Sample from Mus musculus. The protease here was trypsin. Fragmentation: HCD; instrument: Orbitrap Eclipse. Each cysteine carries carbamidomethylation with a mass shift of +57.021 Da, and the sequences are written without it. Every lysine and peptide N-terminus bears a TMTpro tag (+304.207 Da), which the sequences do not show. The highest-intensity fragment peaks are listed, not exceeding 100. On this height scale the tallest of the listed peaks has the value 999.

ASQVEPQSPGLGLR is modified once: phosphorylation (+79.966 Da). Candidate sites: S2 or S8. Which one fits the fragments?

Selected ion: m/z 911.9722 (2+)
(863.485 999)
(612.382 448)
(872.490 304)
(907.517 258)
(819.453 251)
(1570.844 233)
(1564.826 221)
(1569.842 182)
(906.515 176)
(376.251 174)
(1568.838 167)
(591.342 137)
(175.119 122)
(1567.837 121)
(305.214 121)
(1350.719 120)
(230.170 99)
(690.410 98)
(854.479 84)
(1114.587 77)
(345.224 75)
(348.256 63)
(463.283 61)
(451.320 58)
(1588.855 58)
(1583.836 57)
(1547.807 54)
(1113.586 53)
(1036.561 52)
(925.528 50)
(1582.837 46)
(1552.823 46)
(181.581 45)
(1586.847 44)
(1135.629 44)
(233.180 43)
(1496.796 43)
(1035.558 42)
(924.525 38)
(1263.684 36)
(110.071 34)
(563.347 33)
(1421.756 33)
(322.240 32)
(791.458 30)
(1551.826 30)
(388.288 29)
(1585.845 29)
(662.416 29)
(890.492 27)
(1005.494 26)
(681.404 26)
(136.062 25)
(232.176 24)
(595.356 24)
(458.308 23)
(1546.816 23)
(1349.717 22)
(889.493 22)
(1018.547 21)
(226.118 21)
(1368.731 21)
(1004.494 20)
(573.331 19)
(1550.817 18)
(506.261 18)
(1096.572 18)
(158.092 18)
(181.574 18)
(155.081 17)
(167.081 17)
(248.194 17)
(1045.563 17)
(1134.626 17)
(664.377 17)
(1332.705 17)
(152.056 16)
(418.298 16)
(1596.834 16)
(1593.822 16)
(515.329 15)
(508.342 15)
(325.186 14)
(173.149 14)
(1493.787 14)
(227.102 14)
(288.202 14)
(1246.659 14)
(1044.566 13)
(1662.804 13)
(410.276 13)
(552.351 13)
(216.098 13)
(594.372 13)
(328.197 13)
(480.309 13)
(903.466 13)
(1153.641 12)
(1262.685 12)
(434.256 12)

Looking at b3 at 591.342, b4 at 690.410 and b5 at 819.453, the match is with S8, not with S2. It sits on S8: ASQVEPQS(+79.97)PGLGLR.

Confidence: confident
Interpreted peaks: 612.38 = y6 | 819.45 = b5 | 906.52 = y9-H3PO4 | 376.25 = b1 | 591.34 = b3 | 175.12 = y1 | 305.21 = whole tag | 690.41 = b4 | 345.22 = y3 | 348.26 = a1 | 463.28 = b2 | 1113.59 = b8-H3PO4 | 1036.56 = y10-H3PO4 13C | 1035.56 = y10-H3PO4 | 563.35 = a3 | 791.46 = a5 | 662.42 = a4 | 681.40 = y7-H3PO4 | 595.36 = y6-NH3 | 458.31 = y4 | 1349.72 = y13-H3PO4 | 1004.49 = y9 | 573.33 = b3-H2O | 158.09 = y1-NH3 | 1045.56 = b7 13C | 1134.63 = y11-H3PO4 | 515.33 = y5 | 325.19 = int. PGLG | 288.20 = y2 | 1044.57 = b7 | 328.20 = y3-NH3 | 903.47 = precursor-NH3(2+) | 1262.69 = y12-H3PO4